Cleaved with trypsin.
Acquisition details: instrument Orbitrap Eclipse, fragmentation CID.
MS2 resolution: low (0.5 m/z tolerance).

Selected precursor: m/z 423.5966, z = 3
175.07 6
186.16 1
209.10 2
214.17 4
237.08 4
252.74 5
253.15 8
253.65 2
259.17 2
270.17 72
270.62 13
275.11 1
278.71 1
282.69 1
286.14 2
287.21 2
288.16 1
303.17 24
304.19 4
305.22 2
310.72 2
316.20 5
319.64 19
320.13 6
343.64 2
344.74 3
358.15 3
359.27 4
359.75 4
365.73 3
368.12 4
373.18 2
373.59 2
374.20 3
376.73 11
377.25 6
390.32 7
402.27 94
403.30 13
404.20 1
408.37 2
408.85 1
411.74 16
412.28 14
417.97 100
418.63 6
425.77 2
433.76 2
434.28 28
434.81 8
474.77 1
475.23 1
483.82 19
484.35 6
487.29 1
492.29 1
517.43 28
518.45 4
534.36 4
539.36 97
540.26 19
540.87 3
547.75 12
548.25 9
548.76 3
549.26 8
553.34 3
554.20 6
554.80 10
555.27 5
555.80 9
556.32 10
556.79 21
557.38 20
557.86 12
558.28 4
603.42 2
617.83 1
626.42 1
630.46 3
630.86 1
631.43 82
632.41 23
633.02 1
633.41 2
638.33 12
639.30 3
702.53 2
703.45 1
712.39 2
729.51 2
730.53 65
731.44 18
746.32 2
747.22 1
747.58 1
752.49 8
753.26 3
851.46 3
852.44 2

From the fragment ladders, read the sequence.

For precursor m/z 423.5966 and charge 3+: neutral mass 1267.768 Da.

Reading the y ions from the C-terminus, with water plus a proton (19.018) as the start:
y1 175.07: +156.05 = R
y2 303.17: +128.10 = Q
y3 402.27: +99.10 = V
y4 539.36: +137.09 = H
y5 638.33: +98.97 = V
y6 752.49: +114.16 = N
y7 851.46: +98.97 = V
Gap between the last y ion and the whole peptide (MH+): 417.32 = L/I with the terminal +304.21

b ladder from the N-terminus, baseline proton = 1.007:
b2 517.43: +516.42 = tentatively D + P, or L/I + V, after taking off the terminal +304.21, order unknown
b3 631.43: +114.00 = N
b4 730.53: +99.10 = V

The peptide matched here is [+304.2071]-LVNVHVQR; its mass is calculated as 1267.769 Da. The steps do not tell L from I, so the letters chosen there are not shown by the ladders.

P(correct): 99%
Assignments:
y1+ 175.07
y4++ 270.17
y2-NH3+ 286.14
y2+ 303.17
y5++ 319.64
b4++ 365.73
y6++ 376.73
a1+ 390.32
y3+ 402.27
y3+ 13C 403.30
precursor-H2O+++ 417.97
b5++ 434.28
b6++ 483.82
b2+ 517.43
b2+ 13C 518.45
y4+ 539.36
y4+ 13C 540.26
b7++ 547.75
b3+ 631.43
b3+ 13C 632.41
y5+ 638.33
y5+ 13C 639.30
b4+ 730.53
b4+ 13C 731.44
y6+ 752.49
y7+ 851.46
y7+ 13C 852.44